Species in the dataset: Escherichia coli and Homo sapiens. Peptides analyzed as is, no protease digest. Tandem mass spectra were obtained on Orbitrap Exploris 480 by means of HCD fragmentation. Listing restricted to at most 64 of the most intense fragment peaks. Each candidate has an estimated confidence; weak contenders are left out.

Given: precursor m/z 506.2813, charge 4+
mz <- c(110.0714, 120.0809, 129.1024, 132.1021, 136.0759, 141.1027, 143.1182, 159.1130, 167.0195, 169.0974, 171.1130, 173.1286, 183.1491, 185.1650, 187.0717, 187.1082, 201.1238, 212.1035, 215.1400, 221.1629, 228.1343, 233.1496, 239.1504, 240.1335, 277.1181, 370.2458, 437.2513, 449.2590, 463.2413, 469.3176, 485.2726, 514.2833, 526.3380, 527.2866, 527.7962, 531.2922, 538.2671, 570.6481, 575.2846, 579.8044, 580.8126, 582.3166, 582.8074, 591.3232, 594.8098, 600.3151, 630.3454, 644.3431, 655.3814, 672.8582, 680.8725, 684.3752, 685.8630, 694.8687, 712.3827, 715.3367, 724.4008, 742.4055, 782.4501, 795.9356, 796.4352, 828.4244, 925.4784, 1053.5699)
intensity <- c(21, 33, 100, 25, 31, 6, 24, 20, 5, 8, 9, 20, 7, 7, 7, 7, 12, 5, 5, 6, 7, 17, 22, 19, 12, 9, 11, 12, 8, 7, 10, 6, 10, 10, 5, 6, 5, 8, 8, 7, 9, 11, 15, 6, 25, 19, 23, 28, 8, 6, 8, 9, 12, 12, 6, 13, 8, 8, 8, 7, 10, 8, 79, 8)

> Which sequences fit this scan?
GLKAVGESVQKPLDYYRV
Match probability: 0.99

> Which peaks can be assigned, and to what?
y7 (925.4784); imm Y (136.0759); a2 (143.1182); y4 (600.3151); y9-NH3++ (582.8074); y5 (715.3367); y3 (437.2513); y9-H2O++ (582.3166); y8++ (527.2866); b6 (526.3380); b10++ (485.2726); y11++ (684.3752); b2 (171.1130); b4 (370.2458); y8 (1053.5699); b7 (655.3814); y7++ (463.2413); b8-H2O (724.4008); b8 (742.4055); y6 (828.4244); int. AVG (228.1343); b5 (469.3176); b3-H2O++ (141.1027); y9++ (591.3232)

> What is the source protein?
UDP-glucose 4-epimerase (GALE, Q14376, Homo sapiens), residues 90 to 107.

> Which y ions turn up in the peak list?
y3, y4, y5, y6, y7, y8, y9 and y11.

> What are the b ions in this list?
b2, b4, b5, b6, b7, b8 and b10.

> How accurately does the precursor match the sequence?
From the calculated m/z, 506.2809, an error of +0.7 ppm follows.